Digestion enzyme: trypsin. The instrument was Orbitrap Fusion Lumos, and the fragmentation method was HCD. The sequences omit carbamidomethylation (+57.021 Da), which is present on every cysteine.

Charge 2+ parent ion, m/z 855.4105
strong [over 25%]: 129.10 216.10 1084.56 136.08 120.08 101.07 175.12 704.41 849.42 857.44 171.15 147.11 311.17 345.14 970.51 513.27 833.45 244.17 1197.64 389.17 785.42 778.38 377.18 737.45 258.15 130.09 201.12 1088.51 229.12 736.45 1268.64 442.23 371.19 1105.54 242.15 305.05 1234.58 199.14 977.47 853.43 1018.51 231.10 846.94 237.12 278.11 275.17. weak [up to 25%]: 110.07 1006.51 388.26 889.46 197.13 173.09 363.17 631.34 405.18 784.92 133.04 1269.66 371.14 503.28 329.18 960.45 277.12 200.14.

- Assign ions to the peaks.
  147.11 is y1 +K | 275.17 is y2 +Q | 388.26 is y3 +L | 503.28 is y4 +D | 631.34 is y5 +Q | 778.38 is y6 +M[+15.9949] | 849.42 is y7 +A | 977.47 is y8 +Q | 1105.54 is y9 +Q | 1234.58 is y10 +E | 201.12 is b2 +IS | 329.18 is b3 +Q | 129.10 is y1-H2O | 130.09 is y1-NH3 | 258.15 is y2-NH3 | 785.42 is y7-CH4SO | 960.45 is y8-NH3 | 1088.51 is y9-NH3 | 311.17 is b3-H2O | 363.17 is internal-SQF | 405.18 is internal-QFE | 101.07 is imm Q | 120.08 is imm F

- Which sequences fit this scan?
  ISQFEQQAM[+15.9949]QDLQK, high

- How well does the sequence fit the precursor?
  m/z calculated: 855.4118. Resulting error: -1.5 ppm.

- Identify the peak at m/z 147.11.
  At m/z 147.11: y1, corresponding to the last residue (K), charge 1+.